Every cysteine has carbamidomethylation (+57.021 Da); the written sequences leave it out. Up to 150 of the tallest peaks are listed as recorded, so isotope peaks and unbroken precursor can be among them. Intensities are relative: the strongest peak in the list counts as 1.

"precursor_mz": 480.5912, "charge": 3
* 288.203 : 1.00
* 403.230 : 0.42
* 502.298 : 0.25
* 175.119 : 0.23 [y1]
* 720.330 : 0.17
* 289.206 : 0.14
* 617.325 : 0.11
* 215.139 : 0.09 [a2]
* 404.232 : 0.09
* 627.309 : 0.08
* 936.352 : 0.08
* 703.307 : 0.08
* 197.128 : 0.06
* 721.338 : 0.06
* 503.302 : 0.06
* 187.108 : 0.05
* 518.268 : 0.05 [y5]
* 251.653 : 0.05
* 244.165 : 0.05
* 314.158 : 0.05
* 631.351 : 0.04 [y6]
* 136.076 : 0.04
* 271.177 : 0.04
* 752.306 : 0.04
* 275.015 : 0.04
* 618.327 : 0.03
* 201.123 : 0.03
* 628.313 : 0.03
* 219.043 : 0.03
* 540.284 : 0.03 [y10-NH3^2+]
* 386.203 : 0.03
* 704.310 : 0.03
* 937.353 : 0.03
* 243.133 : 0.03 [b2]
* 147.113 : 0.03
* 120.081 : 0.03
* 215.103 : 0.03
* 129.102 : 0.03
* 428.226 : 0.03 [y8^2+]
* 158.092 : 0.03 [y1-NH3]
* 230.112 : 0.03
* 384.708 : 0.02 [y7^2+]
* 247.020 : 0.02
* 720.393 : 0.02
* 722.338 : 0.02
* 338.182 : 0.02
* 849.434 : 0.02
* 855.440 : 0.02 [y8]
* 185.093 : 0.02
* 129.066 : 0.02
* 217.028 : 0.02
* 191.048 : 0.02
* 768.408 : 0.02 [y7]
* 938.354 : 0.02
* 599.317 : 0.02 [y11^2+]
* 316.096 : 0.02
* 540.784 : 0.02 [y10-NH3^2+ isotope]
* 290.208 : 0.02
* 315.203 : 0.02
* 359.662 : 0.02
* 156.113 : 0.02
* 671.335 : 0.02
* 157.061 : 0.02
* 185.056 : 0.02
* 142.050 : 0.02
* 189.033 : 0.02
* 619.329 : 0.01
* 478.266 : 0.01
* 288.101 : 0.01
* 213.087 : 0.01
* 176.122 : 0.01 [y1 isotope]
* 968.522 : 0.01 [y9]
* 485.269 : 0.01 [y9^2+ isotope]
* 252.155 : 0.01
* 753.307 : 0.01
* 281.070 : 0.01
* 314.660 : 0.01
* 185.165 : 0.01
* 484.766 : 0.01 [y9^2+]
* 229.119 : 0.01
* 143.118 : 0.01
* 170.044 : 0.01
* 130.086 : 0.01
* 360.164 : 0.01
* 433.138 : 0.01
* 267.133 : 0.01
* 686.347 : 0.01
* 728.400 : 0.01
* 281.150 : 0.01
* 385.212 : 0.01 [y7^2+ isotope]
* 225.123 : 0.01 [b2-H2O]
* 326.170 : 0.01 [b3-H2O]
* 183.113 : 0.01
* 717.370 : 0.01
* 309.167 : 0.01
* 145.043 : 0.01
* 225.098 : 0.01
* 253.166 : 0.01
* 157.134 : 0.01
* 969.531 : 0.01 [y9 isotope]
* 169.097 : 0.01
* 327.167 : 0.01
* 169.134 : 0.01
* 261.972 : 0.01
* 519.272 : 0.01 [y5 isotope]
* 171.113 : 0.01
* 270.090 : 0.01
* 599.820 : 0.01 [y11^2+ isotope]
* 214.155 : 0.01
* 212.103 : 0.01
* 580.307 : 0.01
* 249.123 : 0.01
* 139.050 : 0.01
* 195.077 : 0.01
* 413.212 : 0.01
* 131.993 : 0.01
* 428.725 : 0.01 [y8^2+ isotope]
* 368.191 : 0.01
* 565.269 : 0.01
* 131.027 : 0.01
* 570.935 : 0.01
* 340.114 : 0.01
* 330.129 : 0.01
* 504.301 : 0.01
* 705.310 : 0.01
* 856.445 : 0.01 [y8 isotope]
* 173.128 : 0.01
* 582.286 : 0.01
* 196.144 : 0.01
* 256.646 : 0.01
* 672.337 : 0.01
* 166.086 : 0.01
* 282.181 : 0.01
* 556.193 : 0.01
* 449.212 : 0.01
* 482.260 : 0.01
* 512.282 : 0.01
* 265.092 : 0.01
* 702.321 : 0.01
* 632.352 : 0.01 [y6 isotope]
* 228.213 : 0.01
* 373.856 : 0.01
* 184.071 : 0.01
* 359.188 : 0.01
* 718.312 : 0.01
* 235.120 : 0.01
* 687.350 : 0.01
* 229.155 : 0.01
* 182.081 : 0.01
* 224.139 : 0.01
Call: EITQLSHLGQGTR [confident]
Elemental formula: C60H102N20O21 | Calculated mass: 1438.7528 Da | Species: Homo sapiens

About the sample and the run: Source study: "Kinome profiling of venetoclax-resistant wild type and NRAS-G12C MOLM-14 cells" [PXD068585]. The sample under study is from Homo sapiens. Sample details: strain: MOLM-14; material: cells; genotype: NRAS G12C; extract: multiplexed kinase inhibitor bead enrichment. Digestion was done with trypsin. The instrument in this experiment was Q Exactive HF; ions were fragmented by HCD.